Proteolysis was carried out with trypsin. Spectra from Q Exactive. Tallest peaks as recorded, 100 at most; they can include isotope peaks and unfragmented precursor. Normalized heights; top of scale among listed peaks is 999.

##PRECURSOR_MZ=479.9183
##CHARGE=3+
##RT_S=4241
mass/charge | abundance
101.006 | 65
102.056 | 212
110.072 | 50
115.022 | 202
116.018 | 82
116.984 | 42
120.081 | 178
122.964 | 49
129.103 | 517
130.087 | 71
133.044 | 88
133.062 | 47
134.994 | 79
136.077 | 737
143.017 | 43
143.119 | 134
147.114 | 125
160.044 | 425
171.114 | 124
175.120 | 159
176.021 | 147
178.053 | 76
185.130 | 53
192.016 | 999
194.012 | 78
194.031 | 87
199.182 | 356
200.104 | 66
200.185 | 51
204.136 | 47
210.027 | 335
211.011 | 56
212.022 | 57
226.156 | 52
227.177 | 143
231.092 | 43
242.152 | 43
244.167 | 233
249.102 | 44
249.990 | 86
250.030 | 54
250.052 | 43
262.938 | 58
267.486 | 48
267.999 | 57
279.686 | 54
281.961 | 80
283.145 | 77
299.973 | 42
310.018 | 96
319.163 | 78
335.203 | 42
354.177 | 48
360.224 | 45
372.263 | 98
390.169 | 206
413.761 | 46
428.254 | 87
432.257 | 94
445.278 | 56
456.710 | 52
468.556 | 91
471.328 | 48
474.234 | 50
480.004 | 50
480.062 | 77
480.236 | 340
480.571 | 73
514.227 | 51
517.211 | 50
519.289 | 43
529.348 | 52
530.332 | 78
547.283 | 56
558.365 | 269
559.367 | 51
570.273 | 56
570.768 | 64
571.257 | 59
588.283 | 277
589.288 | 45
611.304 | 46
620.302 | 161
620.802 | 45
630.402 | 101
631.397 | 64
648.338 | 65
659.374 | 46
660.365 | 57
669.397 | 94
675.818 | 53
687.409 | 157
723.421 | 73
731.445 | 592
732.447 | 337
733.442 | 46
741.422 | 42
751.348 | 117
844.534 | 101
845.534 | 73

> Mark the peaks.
{"147.114": "y(1) +K", "244.167": "y(2) +P", "372.263": "y(3) +K", "471.328": "y(4) +V", "558.365": "y(5) +S", "279.686": "y(5)(2+)", "687.409": "y(6) +E", "570.273": "y(9)(2+) +EC[Carbamidomethyl]Y", "428.254": "b(4)", "588.283": "b(5) +C[Carbamidomethyl]", "751.348": "b(6) +Y", "129.103": "y(1)-18", "130.087": "y(1)-17", "226.156": "y(2)-18", "669.397": "y(6)-18", "335.203": "y(6)-18(2+)", "571.257": "b(5)-17", "102.056": "immonium E", "133.044": "immonium C(cam)", "136.077": "immonium Y", "559.367": "y(5) iso1", "589.288": "b(5) iso1"}

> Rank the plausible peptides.
#1 KGLEC[Carbamidomethyl]YESVKPK: very high, 99%

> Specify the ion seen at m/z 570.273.
The annotation at m/z 570.273 is y(9)(2+), which stands for the last 9 residues (ECYESVKPK), charge 2+.

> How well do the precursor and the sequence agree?
Expected m/z 479.9184; deviation -0.2 ppm.

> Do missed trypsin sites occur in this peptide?
1 found, after K1.

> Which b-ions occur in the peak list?
b4, b5 and b6.